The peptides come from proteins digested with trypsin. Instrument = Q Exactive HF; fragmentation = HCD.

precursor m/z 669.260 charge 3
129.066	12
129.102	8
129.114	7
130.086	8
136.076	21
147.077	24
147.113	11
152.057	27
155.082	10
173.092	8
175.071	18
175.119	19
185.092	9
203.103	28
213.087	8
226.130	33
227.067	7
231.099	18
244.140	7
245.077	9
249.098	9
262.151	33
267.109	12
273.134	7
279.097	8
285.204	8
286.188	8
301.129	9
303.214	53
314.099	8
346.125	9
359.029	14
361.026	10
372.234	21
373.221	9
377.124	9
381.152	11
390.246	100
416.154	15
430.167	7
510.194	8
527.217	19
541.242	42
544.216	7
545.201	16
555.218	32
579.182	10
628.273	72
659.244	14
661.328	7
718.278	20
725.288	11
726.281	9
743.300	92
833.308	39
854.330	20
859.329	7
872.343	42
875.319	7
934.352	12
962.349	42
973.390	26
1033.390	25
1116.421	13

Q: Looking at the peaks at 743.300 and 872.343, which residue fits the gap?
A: Measured gap 129.043 versus residue mass 129.043: a match to glutamate (E).

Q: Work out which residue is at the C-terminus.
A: K (lysine).

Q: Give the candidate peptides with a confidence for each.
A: SSNEHYDEATEDSC[Trioxidation]SRK, very likely

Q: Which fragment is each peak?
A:
* 129.102 = y1-H2O
* 129.114 = immonium R
* 130.086 = y1-NH3
* 136.076 = immonium Y
* 147.077 = a2
* 147.113 = y1
* 155.082 = int AT-H2O
* 173.092 = int AT
* 175.071 = b2
* 203.103 = int TE-CO
* 213.087 = int TE-H2O
* 226.130 = int SR-H2O
* 227.067 = int DE-H2O
* 231.099 = int TE
* 244.140 = int SR
* 245.077 = int DE
* 249.098 = int EH-H2O
* 267.109 = int EH
* 273.134 = int HY-CO
* 279.097 = int YD
* 285.204 = y2-H2O
* 286.188 = y2-NH3
* 301.129 = int HY
* 303.214 = y2
* 346.125 = int TED
* 372.234 = y3-H2O
* 373.221 = y3-NH3
* 381.152 = int NEH
* 390.246 = y3
* 416.154 = int HYD
* 541.242 = y4
* 544.216 = int NEHY
* 545.201 = int EHYD
* 555.218 = b5
* 628.273 = y5
* 718.278 = b6
* 725.288 = y6-H2O
* 726.281 = y12++
* 743.300 = y6
* 833.308 = b7
* 854.330 = y7-H2O
* 859.329 = y14++
* 872.343 = y7
* 934.352 = a8
* 962.349 = b8
* 973.390 = y8
* 1033.390 = b9
* 1116.421 = b10-H2O

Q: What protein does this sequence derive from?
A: Inactive poly [ADP-ribose] polymerase RCD1 (RCD1, Q8RY59), residues 230 to 246; the same sequence is also encoded elsewhere (other genes: 4).

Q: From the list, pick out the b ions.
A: b2, b5, b6, b7, b8 and b9.